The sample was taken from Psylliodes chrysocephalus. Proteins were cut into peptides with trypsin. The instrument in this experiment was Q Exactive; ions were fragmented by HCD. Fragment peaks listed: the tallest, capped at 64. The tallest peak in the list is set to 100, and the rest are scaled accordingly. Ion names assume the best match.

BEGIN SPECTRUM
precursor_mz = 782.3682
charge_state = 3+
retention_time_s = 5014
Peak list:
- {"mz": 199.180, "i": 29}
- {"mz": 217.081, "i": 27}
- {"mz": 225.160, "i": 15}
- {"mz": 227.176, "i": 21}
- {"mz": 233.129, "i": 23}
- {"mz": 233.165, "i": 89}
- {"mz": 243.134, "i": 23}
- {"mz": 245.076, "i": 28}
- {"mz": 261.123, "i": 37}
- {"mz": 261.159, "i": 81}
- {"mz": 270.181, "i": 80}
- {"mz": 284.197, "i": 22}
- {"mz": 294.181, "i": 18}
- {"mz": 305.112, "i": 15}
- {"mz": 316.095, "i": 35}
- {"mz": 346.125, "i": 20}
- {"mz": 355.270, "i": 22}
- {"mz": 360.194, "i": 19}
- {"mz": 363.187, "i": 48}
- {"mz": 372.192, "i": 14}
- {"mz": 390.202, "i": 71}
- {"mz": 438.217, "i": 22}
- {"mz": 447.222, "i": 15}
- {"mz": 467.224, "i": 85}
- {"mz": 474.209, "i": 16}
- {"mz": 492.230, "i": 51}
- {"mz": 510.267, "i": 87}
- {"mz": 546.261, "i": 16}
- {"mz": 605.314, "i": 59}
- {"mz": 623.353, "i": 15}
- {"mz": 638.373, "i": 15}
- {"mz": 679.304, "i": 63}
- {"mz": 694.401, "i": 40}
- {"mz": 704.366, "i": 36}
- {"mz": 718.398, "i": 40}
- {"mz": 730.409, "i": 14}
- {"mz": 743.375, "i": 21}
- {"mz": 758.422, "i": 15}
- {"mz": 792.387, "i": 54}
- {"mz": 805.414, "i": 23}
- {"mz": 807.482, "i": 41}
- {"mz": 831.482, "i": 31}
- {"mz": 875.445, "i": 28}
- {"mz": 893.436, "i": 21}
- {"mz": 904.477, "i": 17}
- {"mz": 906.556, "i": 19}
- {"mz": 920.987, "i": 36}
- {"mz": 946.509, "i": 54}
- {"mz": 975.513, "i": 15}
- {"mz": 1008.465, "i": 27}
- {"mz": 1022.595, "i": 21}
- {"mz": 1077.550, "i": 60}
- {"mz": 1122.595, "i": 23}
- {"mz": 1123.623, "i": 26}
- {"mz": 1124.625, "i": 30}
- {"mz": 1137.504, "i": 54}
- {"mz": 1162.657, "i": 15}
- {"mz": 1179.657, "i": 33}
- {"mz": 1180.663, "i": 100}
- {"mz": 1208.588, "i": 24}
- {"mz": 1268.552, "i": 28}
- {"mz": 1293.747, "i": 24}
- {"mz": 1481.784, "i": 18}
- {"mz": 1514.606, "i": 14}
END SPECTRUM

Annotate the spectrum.
y3 +SEK = 363.187, y4 +E = 492.230, y5 +I = 605.314, y6 +L = 718.398, y7 +L = 831.482, y8 +D = 946.509, y9 +M = 1077.550, y10 +M = 1208.588, b4 = 467.224, b6 +PD = 679.304, b7 +I = 792.387, b8 +T = 893.436, b8(2+) = 447.222, b9 +D = 1008.465, b10 +E = 1137.504, b11 +M = 1268.552, b13 +MD = 1514.606, b8-H2O(2+) = 438.217, int(TDE) = 346.125

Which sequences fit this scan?
HSEIPDITDEMMDLLIESEK (confidence 0.99)

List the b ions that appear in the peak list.
b4, b6, b7, b8, b9, b10, b11 and b13.

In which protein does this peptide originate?
Thioredoxin domain-containing protein (PSYICH_LOCUS13822, A0A9P0DBS1), residues 568 to 587.